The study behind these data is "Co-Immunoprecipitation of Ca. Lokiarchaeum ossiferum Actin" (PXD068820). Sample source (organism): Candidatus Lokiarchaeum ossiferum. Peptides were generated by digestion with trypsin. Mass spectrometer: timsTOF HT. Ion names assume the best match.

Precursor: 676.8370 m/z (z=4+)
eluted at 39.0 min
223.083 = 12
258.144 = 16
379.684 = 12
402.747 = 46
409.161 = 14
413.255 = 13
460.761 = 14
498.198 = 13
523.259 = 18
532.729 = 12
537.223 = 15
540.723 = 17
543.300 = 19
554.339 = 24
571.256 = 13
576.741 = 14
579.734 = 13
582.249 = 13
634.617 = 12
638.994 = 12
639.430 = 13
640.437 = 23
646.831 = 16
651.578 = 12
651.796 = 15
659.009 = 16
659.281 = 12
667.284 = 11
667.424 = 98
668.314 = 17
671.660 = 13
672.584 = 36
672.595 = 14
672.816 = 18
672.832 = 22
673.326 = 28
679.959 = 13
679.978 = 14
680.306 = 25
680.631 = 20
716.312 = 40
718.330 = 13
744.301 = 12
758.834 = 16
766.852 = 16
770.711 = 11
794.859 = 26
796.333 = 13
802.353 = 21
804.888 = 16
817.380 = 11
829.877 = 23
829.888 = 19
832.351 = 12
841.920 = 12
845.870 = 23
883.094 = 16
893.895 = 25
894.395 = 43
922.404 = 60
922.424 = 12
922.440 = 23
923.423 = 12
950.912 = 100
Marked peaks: y19++ = 950.912 | b6 = 667.424 | y18++ = 922.404 | b7++ = 402.747 | y17++ isotope = 894.395 | prec-NH3++++ = 672.584 | y17++ = 893.895 | b5 = 554.339 | prec-NH3++++ isotope = 672.832 | b11-NH3++ = 543.300 | y4 = 523.259 | b17++ = 804.888 | b13++ = 646.831 | a6 = 639.430 | y20+++ = 679.959 | b23+++ = 770.711
Candidates, best first:
* RVLGQLHGGPSSCSATGTNRSDQYGR	90%
Modifications: none
Elemental formula: C109H178N40O39S
Backbone bonds with an ion: 9 of 25
Protein match: Protease 1 (P15636)
Residues: 409-434
Species: Achromobacter lyticus